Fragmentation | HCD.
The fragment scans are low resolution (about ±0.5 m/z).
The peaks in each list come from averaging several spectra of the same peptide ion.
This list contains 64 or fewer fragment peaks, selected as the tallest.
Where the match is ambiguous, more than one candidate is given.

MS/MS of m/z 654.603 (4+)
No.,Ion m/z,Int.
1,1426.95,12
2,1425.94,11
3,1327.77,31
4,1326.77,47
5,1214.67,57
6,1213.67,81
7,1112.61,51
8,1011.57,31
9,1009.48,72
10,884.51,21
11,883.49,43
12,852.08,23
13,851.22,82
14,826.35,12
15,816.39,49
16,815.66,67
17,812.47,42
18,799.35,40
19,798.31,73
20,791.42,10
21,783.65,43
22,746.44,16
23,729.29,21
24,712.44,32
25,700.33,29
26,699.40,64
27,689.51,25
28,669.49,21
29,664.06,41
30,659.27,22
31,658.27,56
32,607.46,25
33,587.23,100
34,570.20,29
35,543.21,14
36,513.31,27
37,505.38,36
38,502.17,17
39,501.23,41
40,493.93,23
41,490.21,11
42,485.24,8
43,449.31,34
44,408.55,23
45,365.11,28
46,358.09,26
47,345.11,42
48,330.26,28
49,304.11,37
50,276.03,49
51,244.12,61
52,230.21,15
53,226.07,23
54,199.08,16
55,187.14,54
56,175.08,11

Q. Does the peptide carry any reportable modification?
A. Yes. Modification list: carbamidomethylation on C1 and oxidation on M12.

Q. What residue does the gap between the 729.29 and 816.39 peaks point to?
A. That is a gap of 87.10, so it matches serine (S) (residue mass 87.03).

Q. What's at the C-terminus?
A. It is lysine (K).

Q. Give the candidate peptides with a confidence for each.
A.
* C(+57.02)ALQNAASVAGM(+15.99)VLTTQAIVVEKPK (0.99)

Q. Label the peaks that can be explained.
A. y2 (244.12); y4 (501.23); y6 (699.40); y7 (812.47); y8 (883.49); y9 (1011.57); y10 (1112.61); y11 (1213.67); y11²⁺ (607.46); y12 (1326.77); y12²⁺ (664.06); y13 (1425.94); y15²⁺ (815.66); y16²⁺ (851.22); b3 (345.11); b5 (587.23); b6 (658.27); b7 (729.29); b7²⁺ (365.11); b8 (816.39); b10²⁺ (493.93); y2-H2O (226.07); b5-NH3 (570.20); b8-H2O (798.31); y4 isotope (502.17); b6 isotope (659.27); y6 isotope (700.33); b8-H2O isotope (799.35); y8 isotope (884.51); y11 isotope (1214.67); y12 isotope (1327.77); y13 isotope (1426.95)

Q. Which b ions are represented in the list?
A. b3, b5, b6, b7, b8 and b10.

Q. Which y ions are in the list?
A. y2, y4, y6, y7, y8, y9, y10, y11, y12, y13, y15 and y16.

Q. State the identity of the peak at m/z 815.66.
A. The ion observed at m/z 815.66 is y15²⁺. It represents the last 15 residues (GMVLTTQAIVVEKPK), charge 2+.